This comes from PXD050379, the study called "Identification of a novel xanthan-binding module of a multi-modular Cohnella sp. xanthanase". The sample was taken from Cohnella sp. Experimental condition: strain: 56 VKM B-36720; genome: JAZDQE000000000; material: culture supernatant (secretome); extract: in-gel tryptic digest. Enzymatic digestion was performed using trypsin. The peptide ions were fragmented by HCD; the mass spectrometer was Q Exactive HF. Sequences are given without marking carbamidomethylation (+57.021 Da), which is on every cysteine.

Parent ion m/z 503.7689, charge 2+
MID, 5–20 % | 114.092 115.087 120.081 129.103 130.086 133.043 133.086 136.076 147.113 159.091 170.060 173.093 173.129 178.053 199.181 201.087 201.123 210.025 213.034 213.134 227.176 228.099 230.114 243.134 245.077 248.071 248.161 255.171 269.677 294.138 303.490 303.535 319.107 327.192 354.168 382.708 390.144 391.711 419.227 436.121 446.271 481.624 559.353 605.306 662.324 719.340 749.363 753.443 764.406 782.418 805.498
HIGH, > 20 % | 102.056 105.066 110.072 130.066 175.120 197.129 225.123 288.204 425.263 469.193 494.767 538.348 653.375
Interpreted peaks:
175.120 y1 +R
288.204 y2 +I
425.263 y3 +H
538.348 y4 +L
269.677 y4++
653.375 y5 +D
327.192 y5++
782.418 y6 +E
391.711 y6++
225.123 b2 +(pyro)-QL
354.168 b3 +E
469.193 b4 +D
719.340 b6 +LH
764.406 y6-H2O
382.708 y6-H2O++
197.129 a2
494.767 precursor-H2O++
243.134 internal LE
245.077 internal ED
102.056 immonium E
110.072 immonium H
Match: (pyro)-QLEDLHIR
Reliability: 99%
Modifications: cyclisation to pyroglutamate on the N-terminus | Calculated monoisotopic mass: 1005.5243 Da | Error: -1.1 ppm | Matched intensity: 51% | Cleavages seen: 6 of 7 | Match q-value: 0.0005 | Residues the ladder does not order: Q1-L2